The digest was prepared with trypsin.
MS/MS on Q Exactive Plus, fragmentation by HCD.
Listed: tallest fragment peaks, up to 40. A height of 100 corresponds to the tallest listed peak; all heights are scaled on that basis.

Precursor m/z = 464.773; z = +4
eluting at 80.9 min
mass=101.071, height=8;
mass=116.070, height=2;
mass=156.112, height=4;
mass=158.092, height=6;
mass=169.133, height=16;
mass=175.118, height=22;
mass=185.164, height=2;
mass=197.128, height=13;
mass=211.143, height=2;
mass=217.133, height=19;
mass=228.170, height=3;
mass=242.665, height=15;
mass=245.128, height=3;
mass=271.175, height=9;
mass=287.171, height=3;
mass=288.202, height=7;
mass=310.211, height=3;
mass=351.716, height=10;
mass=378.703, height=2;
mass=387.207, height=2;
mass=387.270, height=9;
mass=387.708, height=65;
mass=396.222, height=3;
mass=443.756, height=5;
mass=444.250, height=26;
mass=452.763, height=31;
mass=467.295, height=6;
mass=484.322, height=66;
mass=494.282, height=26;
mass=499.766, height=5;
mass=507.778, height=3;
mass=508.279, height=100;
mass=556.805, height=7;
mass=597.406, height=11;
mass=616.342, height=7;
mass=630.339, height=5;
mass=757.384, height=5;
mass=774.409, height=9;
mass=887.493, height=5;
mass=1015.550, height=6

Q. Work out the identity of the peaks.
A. 101.071 is imm(Q) | 158.092 is y(1)-17 | 169.133 is internal PV-28 | 175.118 is y(1) | 197.128 is internal PV | 211.143 is internal LP | 217.133 is internal PF-28 | 242.665 is y(4)^2 | 245.128 is internal PF | 271.175 is y(2)-17 | 288.202 is y(2) | 310.211 is internal LPV | 378.703 is b(4)-18^2 | 387.270 is y(3) | 387.708 is b(4)^2 | 444.250 is b(5)^2 | 467.295 is y(4)-17 | 484.322 is y(4) | 499.766 is b(6)-17^2 | 508.279 is b(6)^2 | 556.805 is b(7)^2 | 597.406 is y(5) | 630.339 is b(8)^2 | 757.384 is b(4)-17 | 774.409 is b(4) | 887.493 is b(5) | 1015.550 is b(6)

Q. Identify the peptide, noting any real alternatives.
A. [TMT6plex]-RLC[Carbamidomethyl]DIQPFLPVLR
Estimated confidence: confident

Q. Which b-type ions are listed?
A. b4, b5, b6, b7 and b8.

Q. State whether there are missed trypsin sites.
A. 1 missed: after R1.

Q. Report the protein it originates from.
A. Phosphatidylinositol 4,5-bisphosphate 3-kinase catalytic subunit delta isoform (Pik3cd, O35904), residues 88 to 100; the same sequence is also encoded elsewhere (other genes: 1).

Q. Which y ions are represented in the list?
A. y1, y2, y3, y4 and y5.